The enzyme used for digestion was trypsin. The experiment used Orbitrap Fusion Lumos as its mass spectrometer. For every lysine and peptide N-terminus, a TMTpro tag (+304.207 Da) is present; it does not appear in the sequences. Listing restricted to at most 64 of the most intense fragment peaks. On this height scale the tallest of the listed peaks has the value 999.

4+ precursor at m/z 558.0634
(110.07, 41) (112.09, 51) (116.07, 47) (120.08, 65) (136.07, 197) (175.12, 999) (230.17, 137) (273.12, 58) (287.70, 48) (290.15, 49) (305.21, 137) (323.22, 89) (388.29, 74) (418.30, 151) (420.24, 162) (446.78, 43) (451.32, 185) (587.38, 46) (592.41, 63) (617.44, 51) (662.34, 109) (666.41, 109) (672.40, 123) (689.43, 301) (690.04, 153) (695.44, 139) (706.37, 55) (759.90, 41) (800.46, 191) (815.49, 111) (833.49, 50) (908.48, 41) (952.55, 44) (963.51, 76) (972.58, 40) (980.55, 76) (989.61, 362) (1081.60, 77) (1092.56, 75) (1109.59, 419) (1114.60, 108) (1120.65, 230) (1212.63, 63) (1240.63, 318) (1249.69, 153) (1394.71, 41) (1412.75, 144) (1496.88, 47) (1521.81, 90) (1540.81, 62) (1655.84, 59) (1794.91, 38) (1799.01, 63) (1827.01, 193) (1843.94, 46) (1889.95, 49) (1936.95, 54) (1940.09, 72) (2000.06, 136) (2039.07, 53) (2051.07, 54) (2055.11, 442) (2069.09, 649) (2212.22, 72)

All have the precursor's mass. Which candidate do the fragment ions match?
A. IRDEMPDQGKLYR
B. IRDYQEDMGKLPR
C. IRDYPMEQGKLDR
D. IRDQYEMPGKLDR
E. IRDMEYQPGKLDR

Choose D, IRDQYEMPGKLDR. Totals of matched b and y ions: 7 for A, 11 for B, 12 for C, 19 for D and 14 for E.

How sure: high
Fragment annotation: 112.09 imm. R-NH3, 136.07 imm. Y, 175.12 y1, 273.12 y2-NH3, 287.70 b2^2+, 290.15 y2, 305.21 cleaved tag, 418.30 b1, 446.78 y5^2+, 587.38 internal PGK, 672.40 b3-NH3, 689.43 b3, 800.46 b4-NH3, 815.49 internal PGKLD, 952.55 a5, 963.51 b5-NH3, 972.58 y6-NH3, 980.55 b5, 989.61 y6, 1081.60 a6, 1092.56 b6-NH3, 1109.59 b6, 1120.65 y7, 1212.63 a7, 1240.63 b7, 1249.69 y8, 1394.71 b9, 1412.75 y9, 1540.81 y10, 1655.84 y11, 1794.91 y12-NH3, 1799.01 a10, 1827.01 b10, 1940.09 b11, 2055.11 b12